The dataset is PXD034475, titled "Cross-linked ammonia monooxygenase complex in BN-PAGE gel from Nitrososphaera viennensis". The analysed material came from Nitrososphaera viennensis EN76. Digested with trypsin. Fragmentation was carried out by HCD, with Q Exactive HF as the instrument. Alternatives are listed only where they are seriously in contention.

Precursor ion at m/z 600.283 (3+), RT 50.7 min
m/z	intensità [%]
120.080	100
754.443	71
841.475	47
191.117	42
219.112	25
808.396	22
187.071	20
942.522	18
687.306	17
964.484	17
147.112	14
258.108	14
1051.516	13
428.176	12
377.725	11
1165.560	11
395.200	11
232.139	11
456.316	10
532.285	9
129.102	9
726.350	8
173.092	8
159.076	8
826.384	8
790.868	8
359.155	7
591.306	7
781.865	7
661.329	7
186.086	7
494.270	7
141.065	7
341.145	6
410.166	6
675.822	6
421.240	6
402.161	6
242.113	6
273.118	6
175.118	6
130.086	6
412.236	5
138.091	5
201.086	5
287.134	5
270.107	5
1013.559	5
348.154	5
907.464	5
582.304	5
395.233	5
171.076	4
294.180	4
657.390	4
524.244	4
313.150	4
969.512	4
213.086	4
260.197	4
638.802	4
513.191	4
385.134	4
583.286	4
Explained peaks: 147.112: y1; 294.180: y2; 532.285: y4; 661.329: y5; 808.396: y6; 907.464: y7; 964.484: y8; 1051.516: y9; 1165.560: y10; 583.286: y10²⁺; 675.822: y12²⁺; 726.350: y13²⁺; 790.868: y14²⁺; 826.384: y15²⁺; 219.112: b2; 348.154: b3; 129.102: y1-H2O; 130.086: y1-NH3; 638.802: y11-NH3²⁺; 781.865: y14-H2O²⁺; 191.117: a2; 141.065: internal-TG-H2O; 159.076: internal-TG; 173.092: internal-AE-CO; 186.086: internal-GQ; 201.086: internal-AE; 287.134: internal-TGQ; 359.155: internal-AETG; 120.080: immonium F
Shortlist:
1. FAETGQNSGVFEHTFK (99%)
Elemental formula: C81H115N21O26
Share of listed intensity explained: 51%
From protein: Uncharacterized protein (NVIE_016740, A0A060HS03)
Protein positions: 252-267
Species: Nitrososphaera viennensis
Peptide ends: one end was not made by the enzyme
Order taken from the database: G5-Q6, H13-T14